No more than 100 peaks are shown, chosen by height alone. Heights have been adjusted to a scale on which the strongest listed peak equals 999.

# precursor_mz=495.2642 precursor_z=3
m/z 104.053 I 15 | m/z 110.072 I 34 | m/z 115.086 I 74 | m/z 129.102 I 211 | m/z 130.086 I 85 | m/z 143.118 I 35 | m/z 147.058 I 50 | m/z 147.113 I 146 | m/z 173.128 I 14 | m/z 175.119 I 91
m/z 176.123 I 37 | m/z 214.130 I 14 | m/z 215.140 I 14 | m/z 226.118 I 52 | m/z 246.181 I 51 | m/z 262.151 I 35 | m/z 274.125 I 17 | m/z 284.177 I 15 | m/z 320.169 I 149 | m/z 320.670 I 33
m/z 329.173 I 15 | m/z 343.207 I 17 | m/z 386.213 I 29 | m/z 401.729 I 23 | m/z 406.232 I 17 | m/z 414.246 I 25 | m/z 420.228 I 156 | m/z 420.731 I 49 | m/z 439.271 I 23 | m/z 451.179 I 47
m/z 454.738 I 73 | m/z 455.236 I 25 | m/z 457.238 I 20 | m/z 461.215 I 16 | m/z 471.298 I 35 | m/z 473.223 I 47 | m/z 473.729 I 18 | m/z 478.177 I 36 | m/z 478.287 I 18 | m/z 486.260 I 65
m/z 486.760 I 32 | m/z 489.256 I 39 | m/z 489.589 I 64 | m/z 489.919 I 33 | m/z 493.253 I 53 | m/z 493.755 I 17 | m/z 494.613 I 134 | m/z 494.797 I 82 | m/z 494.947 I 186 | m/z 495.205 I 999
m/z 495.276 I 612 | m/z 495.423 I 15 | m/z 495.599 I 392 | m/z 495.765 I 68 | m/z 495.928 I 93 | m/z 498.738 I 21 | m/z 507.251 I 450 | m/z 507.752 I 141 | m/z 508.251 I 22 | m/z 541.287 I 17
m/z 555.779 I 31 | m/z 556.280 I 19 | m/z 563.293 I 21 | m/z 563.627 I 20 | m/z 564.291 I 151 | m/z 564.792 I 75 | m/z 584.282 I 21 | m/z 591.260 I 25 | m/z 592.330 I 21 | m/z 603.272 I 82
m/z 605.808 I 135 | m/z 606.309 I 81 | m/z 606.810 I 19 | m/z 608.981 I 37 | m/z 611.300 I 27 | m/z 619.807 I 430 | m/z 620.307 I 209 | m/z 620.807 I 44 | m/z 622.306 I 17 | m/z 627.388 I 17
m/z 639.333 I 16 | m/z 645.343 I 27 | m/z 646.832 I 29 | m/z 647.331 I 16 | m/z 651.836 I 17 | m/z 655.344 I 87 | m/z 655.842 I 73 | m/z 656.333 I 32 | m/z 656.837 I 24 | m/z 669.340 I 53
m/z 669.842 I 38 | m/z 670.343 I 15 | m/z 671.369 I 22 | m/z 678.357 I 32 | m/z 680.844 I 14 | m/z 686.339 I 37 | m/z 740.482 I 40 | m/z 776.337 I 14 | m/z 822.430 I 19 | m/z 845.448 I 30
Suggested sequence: RNRPDTVC[Propionamide]PQVK
Confidence: 0.90
Lower-ranked matches: n/a
Modified residues: propionamide on C8; Mass error: -1.2 ppm; From protein: Branched-chain-amino-acid aminotransferase (ilvE, B2UQ25); Location: 138-149; Residues whose order the peaks leave open: R1-R3, P4-D5, T6-V7
Peak labels: y1 +K = 147.113, y2 +V = 246.181, y5 +C[Propionamide]PQ = 645.343, y7 +TV = 845.448, b3++ +RNR = 214.130, b5 +PD = 639.333, b5++ = 320.169, b7++ +TV = 420.228, b8++ +C[Propionamide] = 507.251, b9++ +P = 555.779, b10++ +Q = 619.807, b11++ +V = 669.340, y1-H2O = 129.102, y1-NH3 = 130.086, y11-H2O++ = 655.344, b5-NH3 = 622.306, b8-NH3++ = 498.738, precursor-H2O+++ = 489.256, precursor-NH3+++ = 489.589, int. PQ = 226.118, b5++ iso1 = 320.670, b7++ iso1 = 420.731, precursor-NH3+++ iso1 = 489.919, b8++ iso1 = 507.752, b8++ iso2 = 508.251, b9++ iso1 = 556.280, b10++ iso1 = 620.307, b10++ iso2 = 620.807, y11-H2O++ iso1 = 655.842, b11++ iso1 = 669.842, b11++ iso2 = 670.343

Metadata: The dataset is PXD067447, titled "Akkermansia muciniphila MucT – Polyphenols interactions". The material is from Akkermansia muciniphila ATCC BAA-835. Enzyme used for proteolysis: trypsin. Fragmentation was carried out by HCD, with Orbitrap Exploris 480 as the instrument.